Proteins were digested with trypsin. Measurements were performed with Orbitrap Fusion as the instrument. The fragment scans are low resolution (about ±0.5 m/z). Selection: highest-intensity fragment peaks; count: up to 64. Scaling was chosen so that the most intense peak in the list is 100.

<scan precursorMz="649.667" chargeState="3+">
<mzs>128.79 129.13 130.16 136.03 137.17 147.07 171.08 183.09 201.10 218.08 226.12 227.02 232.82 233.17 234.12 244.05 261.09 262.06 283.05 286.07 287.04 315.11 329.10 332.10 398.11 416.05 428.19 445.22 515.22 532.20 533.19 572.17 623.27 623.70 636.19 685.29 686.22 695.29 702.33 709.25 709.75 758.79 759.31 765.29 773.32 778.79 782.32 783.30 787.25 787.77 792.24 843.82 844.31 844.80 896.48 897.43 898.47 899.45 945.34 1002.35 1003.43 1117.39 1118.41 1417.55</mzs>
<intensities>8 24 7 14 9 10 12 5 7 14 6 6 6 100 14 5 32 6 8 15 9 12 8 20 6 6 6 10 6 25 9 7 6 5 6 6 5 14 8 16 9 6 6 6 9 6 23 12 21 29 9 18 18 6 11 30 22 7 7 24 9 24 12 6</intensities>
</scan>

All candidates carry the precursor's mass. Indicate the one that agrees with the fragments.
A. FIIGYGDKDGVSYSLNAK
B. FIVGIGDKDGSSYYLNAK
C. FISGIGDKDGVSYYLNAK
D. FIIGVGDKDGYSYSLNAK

Answer: D (FIIGVGDKDGYSYSLNAK).

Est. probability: 99%
Fragment assignments: y1 147.07, y2 218.08, y3 332.10, y4 445.22, y5 532.20, y6 695.29, y7 782.32, y10 1117.39, y11^2 623.27, y13 1417.55, y13^2 709.25, y14^2 758.79, y15^2 787.77, y16^2 844.31, b2 261.09, b7 702.33, y2-NH3 201.10, y3-NH3 315.11, y4-NH3 428.19, y5-NH3 515.22, y7-NH3 765.29, b7-NH3 685.29, a2 233.17, y9 or b10 1002.35, Imm-Y 136.03, y5 isotope 533.19, y7 isotope 783.30, y10 isotope 1118.41